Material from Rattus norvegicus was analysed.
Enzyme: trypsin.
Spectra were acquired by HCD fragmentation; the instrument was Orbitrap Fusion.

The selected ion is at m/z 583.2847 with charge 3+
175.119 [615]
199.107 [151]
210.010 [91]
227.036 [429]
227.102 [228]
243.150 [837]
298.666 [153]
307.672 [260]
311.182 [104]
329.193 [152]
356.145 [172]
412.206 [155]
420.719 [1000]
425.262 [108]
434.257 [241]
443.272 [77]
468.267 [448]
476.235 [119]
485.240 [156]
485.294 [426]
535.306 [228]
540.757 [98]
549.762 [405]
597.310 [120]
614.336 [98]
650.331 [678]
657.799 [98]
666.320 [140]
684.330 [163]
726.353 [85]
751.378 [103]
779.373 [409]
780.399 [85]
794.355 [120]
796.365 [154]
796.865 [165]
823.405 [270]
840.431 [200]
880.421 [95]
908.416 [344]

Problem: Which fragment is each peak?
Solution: 175.119 = y1 +R, 485.294 = y4 +PGR, 243.150 = y4²⁺, 614.336 = y5 +E, 307.672 = y5²⁺, 840.431 = y7 +PE, 420.719 = y7²⁺, 485.240 = y8²⁺ +E, 549.762 = y9²⁺ +E, 657.799 = y11²⁺ +TD, 434.257 = b1 +(tmtpro)-E, 535.306 = b2 +T, 650.331 = b3 +D, 779.373 = b4 +E, 908.416 = b5 +E, 468.267 = y4-NH3, 597.310 = y5-NH3, 298.666 = y5-H2O²⁺, 726.353 = y6-NH3, 823.405 = y7-NH3, 412.206 = y7-NH3²⁺, 476.235 = y8-H2O²⁺, 540.757 = y9-H2O²⁺, 751.378 = a4, 880.421 = a5, 199.107 = int. EP-CO, 227.102 = int. EP, 311.182 = int. PGR, 356.145 = int. EEP, 666.320 = int. PEEPGR

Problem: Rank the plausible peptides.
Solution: (tmtpro)-ETDEEPEEPGRR
Confidence in the match: firm

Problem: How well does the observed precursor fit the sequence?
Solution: The calculated m/z is 583.2854, so the error is -1.3 ppm.

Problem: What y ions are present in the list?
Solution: y1, y4, y5, y7, y8, y9 and y11.

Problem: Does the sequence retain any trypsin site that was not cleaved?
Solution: Yes; the enzyme missed 1, after R11.

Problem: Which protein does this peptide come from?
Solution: Beta-secretase 1 (Bace1, P56819), residues 46 to 57.